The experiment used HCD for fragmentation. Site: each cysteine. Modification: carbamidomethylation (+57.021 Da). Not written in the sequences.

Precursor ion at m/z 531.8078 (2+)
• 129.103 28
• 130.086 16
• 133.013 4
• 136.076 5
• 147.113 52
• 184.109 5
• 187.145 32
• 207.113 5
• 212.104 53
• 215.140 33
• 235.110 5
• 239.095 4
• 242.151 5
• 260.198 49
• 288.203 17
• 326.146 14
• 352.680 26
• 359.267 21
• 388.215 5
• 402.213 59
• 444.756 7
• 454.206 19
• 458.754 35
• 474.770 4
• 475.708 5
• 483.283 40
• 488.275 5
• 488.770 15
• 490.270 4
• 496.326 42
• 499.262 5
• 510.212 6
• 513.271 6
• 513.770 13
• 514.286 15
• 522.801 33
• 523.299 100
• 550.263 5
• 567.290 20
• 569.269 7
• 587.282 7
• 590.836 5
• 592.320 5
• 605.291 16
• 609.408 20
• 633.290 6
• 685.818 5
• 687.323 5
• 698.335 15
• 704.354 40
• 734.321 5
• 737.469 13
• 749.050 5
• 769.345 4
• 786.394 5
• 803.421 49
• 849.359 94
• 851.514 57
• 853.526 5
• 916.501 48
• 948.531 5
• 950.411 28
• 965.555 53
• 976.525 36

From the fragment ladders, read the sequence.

Precursor record: m/z 531.8078 | charge 2+ | neutral mass 1061.601 Da.

y series (read from the C-terminus; start 19.018, water plus a proton):
y1 147.113: +128.095 = K
y2 260.198: +113.085 = L/I
y3 359.267: +99.069 = V
y4 496.326: +137.059 = H
y5 609.408: +113.082 = L/I
y6 737.469: +128.061 = Q
y7 851.514: +114.045 = N
y8 965.555: +114.041 = N
Whole peptide (MH+) minus the last y ion: 97.05 = P

b series, N-terminal end first, starting from the mass of a proton (1.007):
b2 212.104: +211.097 = tentatively N + P, order unknown
b3 326.146: +114.042 = N
b4 454.206: +128.060 = Q
b5 567.290: +113.084 = L/I
b6 704.354: +137.064 = H
b7 803.421: +99.067 = V
b8 916.501: +113.080 = L/I
MH+ - H2O - last b ion: 128.10 = K

matched_peptide = PNNQLHVIK; calculated_mass = 1061.598 Da. Caveat: nothing in these steps tells L from I.

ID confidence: near certain, 99%
Peak assignments: 129.10 = y1-H2O | 130.09 = y1-NH3 | 147.11 = y1 | 184.11 = a2 | 212.10 = b2 | 242.15 = internal QL | 260.20 = y2 | 326.15 = b3 | 352.68 = b6 2+ | 359.27 = y3 | 402.21 = b7 2+ | 454.21 = b4 | 458.75 = b8 2+ | 474.77 = y8-NH3 2+ | 483.28 = y8 2+ | 496.33 = y4 | 522.80 = prec-H2O 2+ | 523.30 = prec-NH3 2+ | 550.26 = b5-NH3 | 567.29 = b5 | 609.41 = y5 | 687.32 = b6-NH3 | 704.35 = b6 | 737.47 = y6 | 786.39 = b7-NH3 | 803.42 = b7 | 851.51 = y7 | 916.50 = b8 | 948.53 = y8-NH3 | 965.56 = y8